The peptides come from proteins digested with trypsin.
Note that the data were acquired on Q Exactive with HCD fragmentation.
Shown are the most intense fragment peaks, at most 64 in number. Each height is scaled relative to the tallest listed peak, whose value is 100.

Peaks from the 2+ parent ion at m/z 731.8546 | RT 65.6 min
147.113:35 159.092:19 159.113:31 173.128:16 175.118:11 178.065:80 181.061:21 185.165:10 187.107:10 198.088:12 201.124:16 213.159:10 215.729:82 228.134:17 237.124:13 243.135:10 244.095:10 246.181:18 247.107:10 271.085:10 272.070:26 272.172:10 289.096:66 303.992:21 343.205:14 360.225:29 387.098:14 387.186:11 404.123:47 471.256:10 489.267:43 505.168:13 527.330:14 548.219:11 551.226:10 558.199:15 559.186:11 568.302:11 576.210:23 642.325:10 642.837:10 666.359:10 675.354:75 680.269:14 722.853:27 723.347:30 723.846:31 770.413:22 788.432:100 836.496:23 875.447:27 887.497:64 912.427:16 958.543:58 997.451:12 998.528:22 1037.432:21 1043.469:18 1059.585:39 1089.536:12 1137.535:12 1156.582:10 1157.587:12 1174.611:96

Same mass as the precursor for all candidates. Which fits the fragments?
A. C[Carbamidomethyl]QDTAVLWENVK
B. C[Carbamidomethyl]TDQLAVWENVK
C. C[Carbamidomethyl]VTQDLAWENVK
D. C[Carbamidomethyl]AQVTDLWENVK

Chosen: A (C[Carbamidomethyl]QDTAVLWENVK). b and y ions matched to peaks: 14 for A, 7 for B, 5 for C and 6 for D.

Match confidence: 0.99
Ion assignments: 147.113 = y1+, 159.092 = imm. W, 185.165 = int VL-CO, 213.159 = int VL, 244.095 = int QD, 246.181 = y2+, 271.085 = b2-H2O+, 272.070 = b2-NH3+, 289.096 = b2+, 360.225 = y3+, 387.098 = b3-NH3+, 387.186 = int DTAV, 404.123 = b3+, 471.256 = y4-H2O+, 489.267 = y4+, 505.168 = b4+, 558.199 = b5-H2O+, 559.186 = b5-NH3+, 576.210 = b5+, 642.837 = y11-H2O++, 675.354 = y5+, 722.853 = precursor-H2O++, 723.347 = precursor-NH3++, 723.846 = precursor-NH3++ iso1, 770.413 = y6-H2O+, 788.432 = y6+, 887.497 = y7+, 958.543 = y8+, 1059.585 = y9+, 1157.587 = y10-NH3+, 1174.611 = y10+